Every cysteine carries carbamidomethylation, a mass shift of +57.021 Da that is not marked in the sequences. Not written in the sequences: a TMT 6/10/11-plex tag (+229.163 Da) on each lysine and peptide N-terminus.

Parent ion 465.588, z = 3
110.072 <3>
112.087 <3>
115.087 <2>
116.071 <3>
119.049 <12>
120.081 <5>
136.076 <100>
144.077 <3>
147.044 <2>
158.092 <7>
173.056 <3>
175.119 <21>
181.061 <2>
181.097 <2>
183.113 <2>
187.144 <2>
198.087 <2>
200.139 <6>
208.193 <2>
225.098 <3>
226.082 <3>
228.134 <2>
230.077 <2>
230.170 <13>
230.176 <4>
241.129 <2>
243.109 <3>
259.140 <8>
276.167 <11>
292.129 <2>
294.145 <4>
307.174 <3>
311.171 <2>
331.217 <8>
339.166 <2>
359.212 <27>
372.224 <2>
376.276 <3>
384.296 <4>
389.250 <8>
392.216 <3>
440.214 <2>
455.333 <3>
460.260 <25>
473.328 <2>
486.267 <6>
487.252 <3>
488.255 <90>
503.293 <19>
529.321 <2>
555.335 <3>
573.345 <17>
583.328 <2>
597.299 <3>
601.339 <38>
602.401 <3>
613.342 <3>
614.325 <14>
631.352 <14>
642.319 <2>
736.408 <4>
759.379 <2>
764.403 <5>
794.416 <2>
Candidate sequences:
- EELYQNLTR [0.99]
PTMs: only the fixed ones | Calculated monoisotopic mass: 1393.7404 Da | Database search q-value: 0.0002 | Source protein: Spectrin alpha chain, non-erythrocytic 1 (SPTAN1, Q13813) | Residues: 2427-2435 | Protein's organism: Homo sapiens | Neutral mass: 1393.742 Da | Residues the ladder does not order: none
Marked peaks:
110.072 <3> = ?
112.087 <3> = R-NH3 immonium
115.087 <2> = ?
116.071 <3> = ?
119.049 <12> = ?
120.081 <5> = ?
136.076 <100> = Y immonium
144.077 <3> = ?
147.044 <2> = ?
158.092 <7> = y1-NH3
173.056 <3> = ?
175.119 <21> = y1
181.061 <2> = ?
181.097 <2> = ?
183.113 <2> = ?
187.144 <2> = ?
198.087 <2> = ?
200.139 <6> = int(NL-CO)
208.193 <2> = ?
225.098 <3> = ?
226.082 <3> = ?
228.134 <2> = int(NL)
230.077 <2> = ?
230.170 <13> = cleaved tag
230.176 <4> = ?
241.129 <2> = ?
243.109 <3> = int(QN)
259.140 <8> = y2-NH3
276.167 <11> = y2
292.129 <2> = int(YQ)
294.145 <4> = ?
307.174 <3> = y5-H2O^2
311.171 <2> = ?
331.217 <8> = a1
339.166 <2> = ?
359.212 <27> = b1
372.224 <2> = y3-NH3
376.276 <3> = ?
384.296 <4> = ?
389.250 <8> = y3
392.216 <3> = ?
440.214 <2> = ?
455.333 <3> = ?
460.260 <25> = a2
473.328 <2> = ?
486.267 <6> = y4-NH3
487.252 <3> = ?
488.255 <90> = b2
503.293 <19> = y4
529.321 <2> = ?
555.335 <3> = ?
573.345 <17> = a3
583.328 <2> = b3-H2O
597.299 <3> = ?
601.339 <38> = b3
602.401 <3> = ?
613.342 <3> = y5-H2O
614.325 <14> = y5-NH3
631.352 <14> = y5
642.319 <2> = ?
736.408 <4> = a4
759.379 <2> = ?
764.403 <5> = b4
794.416 <2> = y6

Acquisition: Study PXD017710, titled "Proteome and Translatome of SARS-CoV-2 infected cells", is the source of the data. Material from Homo sapiens was analysed. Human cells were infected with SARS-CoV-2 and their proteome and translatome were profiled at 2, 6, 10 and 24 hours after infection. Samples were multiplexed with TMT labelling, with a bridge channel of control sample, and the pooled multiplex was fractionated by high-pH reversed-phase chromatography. Recorded for this sample: run type: fraction series; material: cells; fraction: 3. Digestion: trypsin. Fragmentation by HCD; spectra measured on Q Exactive HF.